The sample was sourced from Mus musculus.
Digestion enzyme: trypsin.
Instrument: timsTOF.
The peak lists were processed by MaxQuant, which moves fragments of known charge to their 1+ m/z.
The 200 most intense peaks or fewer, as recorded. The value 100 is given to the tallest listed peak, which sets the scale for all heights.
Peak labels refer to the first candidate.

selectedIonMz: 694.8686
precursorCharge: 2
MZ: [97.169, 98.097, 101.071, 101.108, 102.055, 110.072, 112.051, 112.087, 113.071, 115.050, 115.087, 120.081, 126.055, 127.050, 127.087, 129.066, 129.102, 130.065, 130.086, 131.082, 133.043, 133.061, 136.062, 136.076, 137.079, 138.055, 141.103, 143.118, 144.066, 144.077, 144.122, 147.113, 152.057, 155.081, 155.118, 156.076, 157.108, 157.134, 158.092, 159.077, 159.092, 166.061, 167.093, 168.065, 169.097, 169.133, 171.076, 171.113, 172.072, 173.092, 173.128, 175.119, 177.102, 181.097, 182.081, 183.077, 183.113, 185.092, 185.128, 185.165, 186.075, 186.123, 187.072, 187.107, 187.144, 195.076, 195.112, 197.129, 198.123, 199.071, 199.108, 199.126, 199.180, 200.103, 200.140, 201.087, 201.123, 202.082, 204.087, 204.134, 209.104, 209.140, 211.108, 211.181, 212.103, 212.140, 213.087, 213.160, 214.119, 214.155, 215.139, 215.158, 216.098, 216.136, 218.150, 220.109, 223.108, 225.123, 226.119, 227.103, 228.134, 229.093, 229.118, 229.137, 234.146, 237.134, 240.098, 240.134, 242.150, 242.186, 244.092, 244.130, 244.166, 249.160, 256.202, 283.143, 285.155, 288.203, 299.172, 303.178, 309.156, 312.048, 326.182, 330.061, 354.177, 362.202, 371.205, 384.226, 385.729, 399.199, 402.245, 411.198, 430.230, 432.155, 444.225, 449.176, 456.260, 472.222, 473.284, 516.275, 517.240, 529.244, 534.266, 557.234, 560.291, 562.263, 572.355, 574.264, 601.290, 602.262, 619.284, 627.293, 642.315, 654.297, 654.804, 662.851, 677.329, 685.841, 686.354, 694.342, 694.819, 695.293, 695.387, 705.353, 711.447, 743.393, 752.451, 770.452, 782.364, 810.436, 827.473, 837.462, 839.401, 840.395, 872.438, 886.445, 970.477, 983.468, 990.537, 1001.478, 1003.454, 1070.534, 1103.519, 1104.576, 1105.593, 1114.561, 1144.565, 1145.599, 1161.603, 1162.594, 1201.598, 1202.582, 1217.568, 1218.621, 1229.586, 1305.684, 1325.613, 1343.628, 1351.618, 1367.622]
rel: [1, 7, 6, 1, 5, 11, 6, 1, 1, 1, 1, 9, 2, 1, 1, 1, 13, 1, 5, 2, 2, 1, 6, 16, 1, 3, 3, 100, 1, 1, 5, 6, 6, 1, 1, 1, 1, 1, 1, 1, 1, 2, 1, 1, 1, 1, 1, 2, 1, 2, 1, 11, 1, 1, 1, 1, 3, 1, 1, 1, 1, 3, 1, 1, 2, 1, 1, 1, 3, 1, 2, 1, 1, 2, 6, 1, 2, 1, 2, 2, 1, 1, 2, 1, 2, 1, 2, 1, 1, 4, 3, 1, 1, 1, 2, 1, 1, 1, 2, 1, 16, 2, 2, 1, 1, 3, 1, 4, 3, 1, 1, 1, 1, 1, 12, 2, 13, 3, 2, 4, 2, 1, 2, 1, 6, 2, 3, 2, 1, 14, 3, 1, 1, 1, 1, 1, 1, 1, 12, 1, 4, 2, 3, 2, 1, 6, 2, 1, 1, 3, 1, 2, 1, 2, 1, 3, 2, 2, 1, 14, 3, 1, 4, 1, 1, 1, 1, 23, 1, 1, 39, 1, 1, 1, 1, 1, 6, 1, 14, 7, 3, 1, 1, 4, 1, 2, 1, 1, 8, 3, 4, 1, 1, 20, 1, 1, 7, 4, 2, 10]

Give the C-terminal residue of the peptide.
Arginine, R.

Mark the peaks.
| m/z | ion |
|---|---|
| 175.119 | y1 |
| 303.178 | y2 |
| 402.245 | y3 |
| 473.284 | y4 |
| 572.355 | y5 |
| 770.452 | y7 |
| 385.729 | y7++ |
| 827.473 | y8 |
| 990.537 | y9 |
| 1104.576 | y10 |
| 1161.603 | y11 |
| 1218.621 | y12 |
| 171.113 | b1 |
| 228.134 | b2 |
| 285.155 | b3 |
| 399.199 | b4 |
| 562.263 | b5 |
| 619.284 | b6 |
| 157.108 | y1-H2O |
| 158.092 | y1-NH3 |
| 456.260 | y4-NH3 |
| 1144.565 | y11-NH3 |
| 1201.598 | y12-NH3 |
| 602.262 | b6-NH3 |
| 143.118 | a1 |
| 200.140 | a2 |
| 371.205 | a4 |
| 534.266 | a5 |
| 686.354 | precursor-NH3++ |
| 115.050 | int. GG |
| 127.087 | int. GP-CO |
| 144.077 | int. GN-CO |
| 155.081 | int. GP |
| 172.072 | int. GN |
| 173.128 | int. TV-CO |
| 181.097 | int. PT-H2O |
| 183.113 | int. TV-H2O |
| 199.108 | int. PT |
| 201.123 | int. TV |
| 229.093 | int. GGN |
| 299.172 | int. AVQ |
| 101.071 | imm(Q) |
| 112.087 | imm(R-NH3) |
| 136.076 | imm(Y) |
| 137.079 | imm(Y) iso1 |
| 144.122 | a1 iso1 |
| 229.137 | b2 iso1 |

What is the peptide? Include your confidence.
(cam)-LGGNYGPTVAVQR, 85%; alternatively something else, 15%

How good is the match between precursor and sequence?
The error is +1.3 ppm relative to the theoretical m/z of 694.8677.